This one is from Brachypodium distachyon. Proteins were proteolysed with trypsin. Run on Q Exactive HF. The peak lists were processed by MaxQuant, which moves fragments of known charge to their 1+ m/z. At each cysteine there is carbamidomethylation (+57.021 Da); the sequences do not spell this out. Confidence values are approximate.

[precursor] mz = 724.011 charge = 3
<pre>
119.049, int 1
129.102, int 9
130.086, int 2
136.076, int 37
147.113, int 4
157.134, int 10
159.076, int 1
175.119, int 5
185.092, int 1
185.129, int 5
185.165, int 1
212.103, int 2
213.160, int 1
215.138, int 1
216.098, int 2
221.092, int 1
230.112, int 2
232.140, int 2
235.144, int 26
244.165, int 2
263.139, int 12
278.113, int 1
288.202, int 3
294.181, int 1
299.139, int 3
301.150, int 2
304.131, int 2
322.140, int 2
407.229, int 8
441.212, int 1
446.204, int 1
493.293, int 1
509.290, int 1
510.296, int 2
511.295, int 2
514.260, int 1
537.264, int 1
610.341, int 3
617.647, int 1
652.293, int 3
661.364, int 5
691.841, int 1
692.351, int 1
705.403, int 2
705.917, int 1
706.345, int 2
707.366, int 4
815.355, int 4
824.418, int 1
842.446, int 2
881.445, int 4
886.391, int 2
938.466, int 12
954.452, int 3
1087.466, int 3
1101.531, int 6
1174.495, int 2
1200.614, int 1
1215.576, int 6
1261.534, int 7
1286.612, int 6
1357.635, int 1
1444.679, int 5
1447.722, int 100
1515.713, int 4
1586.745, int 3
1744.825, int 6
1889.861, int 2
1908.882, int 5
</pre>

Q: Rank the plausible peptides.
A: {"VYYGTAASAANYGGYGGNASKK": 0.99}

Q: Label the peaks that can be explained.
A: 147.113 y1, 661.364 y7, 824.418 y8, 881.445 y9, 938.466 y10, 1101.531 y11, 1215.576 y12, 1286.612 y13, 1357.635 y14, 1444.679 y15, 1515.713 y16, 1586.745 y17, 1744.825 y19, 954.452 y20^2, 263.139 b2, 129.102 y1-H2O, 130.086 y1-NH3, 1889.861 y20-H2O, 235.144 a2, 212.103 int GTA-H2O, 230.112 int GTA, 278.113 int YGG, 301.150 int GTAA, 304.131 int YGT-H2O, 322.140 int YGT, 136.076 imm(Y)

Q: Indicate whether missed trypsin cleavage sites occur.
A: The count is 1, after K21.

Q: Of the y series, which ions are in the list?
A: y1, y7, y8, y9, y10, y11, y12, y13, y14, y15, y16, y17, y19 and y20.

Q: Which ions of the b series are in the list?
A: b2.

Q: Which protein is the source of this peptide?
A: PsbP C-terminal domain-containing protein (LOC100843794, I1I8E7), residues 76 to 97.